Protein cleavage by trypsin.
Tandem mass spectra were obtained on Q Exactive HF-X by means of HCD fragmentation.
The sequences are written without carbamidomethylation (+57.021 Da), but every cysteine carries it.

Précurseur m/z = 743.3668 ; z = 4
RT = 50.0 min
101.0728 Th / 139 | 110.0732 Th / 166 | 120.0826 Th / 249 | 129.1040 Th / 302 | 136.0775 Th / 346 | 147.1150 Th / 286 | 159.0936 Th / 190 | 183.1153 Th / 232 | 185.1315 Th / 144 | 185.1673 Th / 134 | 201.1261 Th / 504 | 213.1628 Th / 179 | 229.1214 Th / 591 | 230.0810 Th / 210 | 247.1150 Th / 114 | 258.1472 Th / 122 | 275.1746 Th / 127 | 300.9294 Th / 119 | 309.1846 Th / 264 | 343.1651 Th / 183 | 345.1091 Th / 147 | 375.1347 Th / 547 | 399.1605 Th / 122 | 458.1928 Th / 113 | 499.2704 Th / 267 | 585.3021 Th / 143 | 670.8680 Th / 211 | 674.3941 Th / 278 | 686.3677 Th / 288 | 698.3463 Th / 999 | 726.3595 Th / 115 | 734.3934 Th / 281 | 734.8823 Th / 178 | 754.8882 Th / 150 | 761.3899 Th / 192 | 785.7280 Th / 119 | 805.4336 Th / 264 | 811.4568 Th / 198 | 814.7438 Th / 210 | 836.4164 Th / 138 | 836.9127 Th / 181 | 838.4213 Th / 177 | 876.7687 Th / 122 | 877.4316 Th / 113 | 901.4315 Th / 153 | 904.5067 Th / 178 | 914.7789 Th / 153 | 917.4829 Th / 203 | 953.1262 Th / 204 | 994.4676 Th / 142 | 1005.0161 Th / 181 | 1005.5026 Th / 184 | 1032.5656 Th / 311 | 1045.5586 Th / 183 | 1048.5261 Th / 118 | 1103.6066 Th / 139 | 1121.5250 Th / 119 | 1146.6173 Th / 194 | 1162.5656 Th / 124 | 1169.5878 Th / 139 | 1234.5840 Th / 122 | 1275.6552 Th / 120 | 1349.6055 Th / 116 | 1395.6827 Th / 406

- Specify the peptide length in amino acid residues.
  It has 26 residues.

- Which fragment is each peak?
  147.1150 = y1, 275.1746 = y2, 674.3941 = y6, 811.4568 = y7, 499.2704 = y8²⁺, 1169.5878 = y10, 585.3021 = y10²⁺, 1395.6827 = y12, 698.3463 = y12²⁺, 754.8882 = y13²⁺, 836.4164 = y14²⁺, 1005.0161 = y17²⁺, 785.7280 = y20³⁺, 814.7438 = y21³⁺, 838.4213 = y22³⁺, 876.7687 = y23³⁺, 914.7789 = y24³⁺, 953.1262 = y25³⁺, 229.1214 = b2, 343.1651 = b3, 458.1928 = b4, 836.9127 = b15²⁺, 901.4315 = b16²⁺, 129.1040 = y1-H2O, 258.1472 = y2-NH3, 201.1261 = a2, 185.1315 = internal AL, 230.0810 = internal DN, 345.1091 = internal DND, 101.0728 = immonium Q, 110.0732 = immonium H, 120.0826 = immonium F, 136.0775 = immonium Y, 159.0936 = immonium W

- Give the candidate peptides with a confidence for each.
  IDNDASFAQHSLYLPEGDWHSQALQK - 0.99

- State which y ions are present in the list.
  y1, y2, y6, y7, y8, y10, y12, y13, y14, y17, y20, y21, y22, y23, y24 and y25.

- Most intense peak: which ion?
  m/z 698.3463 is due to y12²⁺, that is, the last 12 residues (PEGDWHSQALQK), charge 2+.

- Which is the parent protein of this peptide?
  Gamma-glutamylcyclotransferase family protein (RAK27_12555, A0AAW9K8B7, Carnobacterium maltaromaticum), residues 124 to 149.